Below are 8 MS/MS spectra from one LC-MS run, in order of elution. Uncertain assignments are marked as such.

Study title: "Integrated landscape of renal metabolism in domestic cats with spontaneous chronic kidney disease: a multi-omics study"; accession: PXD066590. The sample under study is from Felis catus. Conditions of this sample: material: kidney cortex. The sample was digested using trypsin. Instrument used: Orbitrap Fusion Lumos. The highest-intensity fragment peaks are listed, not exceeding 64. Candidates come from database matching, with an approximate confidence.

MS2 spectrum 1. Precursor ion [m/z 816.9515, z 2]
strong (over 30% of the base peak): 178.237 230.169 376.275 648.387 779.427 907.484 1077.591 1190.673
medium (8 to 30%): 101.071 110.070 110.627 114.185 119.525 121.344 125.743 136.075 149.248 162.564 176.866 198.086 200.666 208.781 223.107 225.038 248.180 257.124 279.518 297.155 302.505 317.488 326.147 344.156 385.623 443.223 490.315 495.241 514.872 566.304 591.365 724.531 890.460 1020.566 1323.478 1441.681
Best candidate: AGQSVIGLQMGTNK(+229.16) (99%)
Molecular formula: C66[13C]4H122N19[15N]O22S
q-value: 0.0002
From protein: Calponin (CNN3, A0ABI7Y7Y3)
Residues: 222-235
Observed mass: 1631.888 Da
Peak annotations:
a2 101.071
whole tag 230.169
b3 257.124
b4-H2O 326.147
b4 344.156
y1 376.275
b5 443.223
y2 490.315
y3 591.365
y4 648.387
y5 779.427
y6-NH3 890.460
y6 907.484
y7 1020.566
y8 1077.591
y9 1190.673

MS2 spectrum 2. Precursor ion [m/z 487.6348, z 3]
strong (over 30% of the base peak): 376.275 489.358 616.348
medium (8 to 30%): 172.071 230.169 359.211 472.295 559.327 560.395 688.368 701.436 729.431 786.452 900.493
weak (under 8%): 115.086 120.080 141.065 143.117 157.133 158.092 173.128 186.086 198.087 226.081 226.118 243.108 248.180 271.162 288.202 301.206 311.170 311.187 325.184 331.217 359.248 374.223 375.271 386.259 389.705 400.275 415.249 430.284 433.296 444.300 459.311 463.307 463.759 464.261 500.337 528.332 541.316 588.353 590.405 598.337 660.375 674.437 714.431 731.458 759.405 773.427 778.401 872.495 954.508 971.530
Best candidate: (+229.16)-ELSGLGNALK(+229.16) with an M+1 precursor (99%)
Molecular formula: C59[13C]8H116N14[15N]2O19
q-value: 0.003
From protein: Very long-chain specific acyl-CoA dehydrogenase, mitochondrial (ACADVL, A0ABI7XNW4)
Residues: 511-520
Observed mass: 1459.883 Da (M+1 peak)
Peak annotations:
int NA-CO 158.092
int GN 172.071
int NA 186.086
whole tag 230.169
int GNA 243.108
a1 331.217
b1 359.211
y1-NH3 359.248
y1 376.275
a2 444.300
b2 472.295
y2 489.358
b3-H2O 541.316
b3 559.327
y3 560.395
a4 588.353
b4-H2O 598.337
b4 616.348
y4 674.437
a5 701.436
y5-NH3 714.431
b5 729.431
y5 731.458
b6 786.452
a7 872.495
b7 900.493
b8-NH3 954.508
b8 971.530

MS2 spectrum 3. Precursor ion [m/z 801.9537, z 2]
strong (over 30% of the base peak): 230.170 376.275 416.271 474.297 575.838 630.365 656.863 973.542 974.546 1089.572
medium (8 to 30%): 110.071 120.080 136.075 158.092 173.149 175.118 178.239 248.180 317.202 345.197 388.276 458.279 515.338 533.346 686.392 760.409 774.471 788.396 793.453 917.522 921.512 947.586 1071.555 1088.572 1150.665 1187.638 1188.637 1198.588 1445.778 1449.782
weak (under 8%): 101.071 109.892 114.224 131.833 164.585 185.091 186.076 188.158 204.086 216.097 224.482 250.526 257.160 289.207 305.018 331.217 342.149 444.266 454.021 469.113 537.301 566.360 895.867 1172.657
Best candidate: (+229.16)-SVVN(+0.98)GGINTVLGSR (80%)
Observed mass: 1601.893 Da
Peak annotations:
y1-NH3 158.092
y1 175.118
whole tag 230.170
a1 289.207
b1 317.202
a2 388.276
b2 416.271
b3 515.338
b4 630.365
y10 973.542
y11 1088.572
y12 1187.638

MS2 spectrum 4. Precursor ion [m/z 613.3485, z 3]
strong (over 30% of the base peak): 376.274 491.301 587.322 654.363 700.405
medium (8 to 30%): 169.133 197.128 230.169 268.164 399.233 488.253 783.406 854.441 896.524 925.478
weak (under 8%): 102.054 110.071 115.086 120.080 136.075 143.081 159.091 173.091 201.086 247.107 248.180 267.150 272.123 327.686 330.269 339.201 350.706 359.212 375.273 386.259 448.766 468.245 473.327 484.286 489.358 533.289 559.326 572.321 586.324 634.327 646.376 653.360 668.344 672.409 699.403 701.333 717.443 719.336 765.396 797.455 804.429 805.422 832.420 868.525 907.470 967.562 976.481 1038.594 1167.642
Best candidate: (+229.16)-N(+0.98)LEIIVTNGYDK(+229.16) (45%)
Observed mass: 1837.024 Da
Peak annotations:
E immonium 102.054
Y immonium 136.075
whole tag 230.169
y3(2+) 327.686
y1 376.274
y2 491.301
a3 559.326
b3 587.322
y3 654.363
a4 672.409
b4 700.405
b9-NH3 1167.642

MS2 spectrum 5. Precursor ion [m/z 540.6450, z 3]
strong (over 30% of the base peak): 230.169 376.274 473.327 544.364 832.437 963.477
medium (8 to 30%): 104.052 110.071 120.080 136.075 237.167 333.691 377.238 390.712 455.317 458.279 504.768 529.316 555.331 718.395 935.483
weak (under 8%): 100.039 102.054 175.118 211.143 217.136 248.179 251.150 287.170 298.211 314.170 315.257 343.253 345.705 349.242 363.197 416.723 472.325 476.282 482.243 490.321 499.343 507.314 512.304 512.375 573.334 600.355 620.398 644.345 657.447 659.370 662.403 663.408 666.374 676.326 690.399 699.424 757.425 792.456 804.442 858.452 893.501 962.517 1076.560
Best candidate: (+229.16)-LDPYNMLAPK(+229.16) (99%)
Molecular formula: C69[13C]8H124N14[15N]2O19S
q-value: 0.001
From protein: Cytochrome c oxidase subunit 5B, mitochondrial (COX5B, A0ABI7XUB4)
Residues: 59-68
Observed mass: 1618.913 Da
Peak annotations:
M immonium 104.052
Y immonium 136.075
whole tag 230.169
y2(2+) 237.167
a1 315.257
b1 343.253
y1 376.274
y2-H2O 455.317
b2 458.279
y2 473.327
y3 544.364
b3 555.331
y4 657.447
a4 690.399
b4 718.395
a5 804.442
b5 832.437
a6 935.483
b6 963.477
b7 1076.560

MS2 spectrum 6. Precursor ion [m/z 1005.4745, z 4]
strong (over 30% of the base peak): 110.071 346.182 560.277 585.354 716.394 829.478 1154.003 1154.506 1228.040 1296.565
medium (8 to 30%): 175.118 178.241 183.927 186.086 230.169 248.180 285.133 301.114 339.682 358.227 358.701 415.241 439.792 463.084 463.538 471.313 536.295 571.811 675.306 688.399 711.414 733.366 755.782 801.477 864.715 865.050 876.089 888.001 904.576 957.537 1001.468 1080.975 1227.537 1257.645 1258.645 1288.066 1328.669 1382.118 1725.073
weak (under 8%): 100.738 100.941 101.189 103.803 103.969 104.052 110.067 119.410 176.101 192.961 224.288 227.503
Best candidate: (+229.16)-QLNMIQNADAVHFFC(+57.02)NYEESRGNYLVDVDGNR with an M+1 precursor (50%) or (+229.16)-QLNMIQNADAVHFFC(+57.02)NYEESRGN(+0.98)YLVDVDGNR (20%) or (+229.16)-QLNMIQNADAVHFFC(+57.02)N(+0.98)YEESRGNYLVDVDGNR (10%)
From protein: 4-aminobutyrate aminotransferase, mitochondrial (ABAT, A0ABI7WPM3)
Residues: 61-92
Observed mass: 4017.869 Da (M+1 peak)
Peak annotations for the first candidate:
M immonium 104.052
H immonium 110.071
y1 175.118
int NA 186.086
whole tag 230.169
int HF 285.133
int NAD 301.114
y3 346.182
b1 358.227
b2 471.313
y5 560.277
b3 585.354
y6 675.306
a4 688.399
b4 716.394
b5 829.478
b6 957.537
b15-NH3(2+) 1001.468
y19(2+) 1154.003
y19(2+)+i 1154.506
y20(2+) 1227.537
y20(2+)+i 1228.040
b9 1257.645
b9+i 1258.645
b10 1328.669

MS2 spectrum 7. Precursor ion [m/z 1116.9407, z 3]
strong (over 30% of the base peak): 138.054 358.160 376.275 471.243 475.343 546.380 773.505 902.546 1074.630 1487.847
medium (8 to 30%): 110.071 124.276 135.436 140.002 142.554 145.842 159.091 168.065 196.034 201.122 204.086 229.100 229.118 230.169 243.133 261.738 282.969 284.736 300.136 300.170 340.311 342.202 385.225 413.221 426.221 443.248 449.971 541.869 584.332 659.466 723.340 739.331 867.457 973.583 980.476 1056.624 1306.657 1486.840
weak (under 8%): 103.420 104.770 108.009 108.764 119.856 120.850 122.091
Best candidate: LEDILWSGLTDQHIQLPMAITAENLAVK(+229.16) (90%)
Molecular formula: C148[13C]4H247N36[15N]O45S
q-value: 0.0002
From protein: Acetyl-CoA acyltransferase 2 (ACAA2, A0ABI7Y556)
Residues: 144-171
Observed mass: 3347.800 Da
Peak annotations:
H immonium 110.071
W immonium 159.091
int DI-CO 201.122
int PM 229.100
int DI 229.118
whole tag 230.169
b2 243.133
int PMA 300.136
int LW 300.170
int DIL 342.202
b3 358.160
y1 376.275
int LPMA 413.221
a4 443.248
b4 471.243
y2 475.343
y3 546.380
b5 584.332
y4 659.466
y5 773.505
y6 902.546
y7 973.583
y8-H2O 1056.624
y8 1074.630
y12 1486.840
y12+i 1487.847

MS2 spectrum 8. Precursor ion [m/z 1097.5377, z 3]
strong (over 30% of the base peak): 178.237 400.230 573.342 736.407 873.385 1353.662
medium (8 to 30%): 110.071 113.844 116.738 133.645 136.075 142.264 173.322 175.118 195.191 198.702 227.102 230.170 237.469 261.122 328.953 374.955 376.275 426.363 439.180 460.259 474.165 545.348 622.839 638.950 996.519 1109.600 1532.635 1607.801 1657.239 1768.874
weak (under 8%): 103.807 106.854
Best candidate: (+229.16)-ETIYPYLEDIPDPEVNWIPC(+57.02)TDPQR with an M+1 precursor (90%)
Molecular formula: C146[13C]4H222N33[15N]O47S
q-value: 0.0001
From protein: Pantetheinase (VNN1, A0ABI7XC02)
Residues: 129-153
Observed mass: 3289.591 Da (M+1 peak)
Peak annotations:
Y immonium 136.075
y1 175.118
int PE 227.102
whole tag 230.170
int YP 261.122
y3 400.230
int PDPE 439.180
b2 460.259
int PC(+57.02)TD 474.165
a3 545.348
b3 573.342
b4 736.407
y7 873.385
b6 996.519
b7 1109.600
b9 1353.662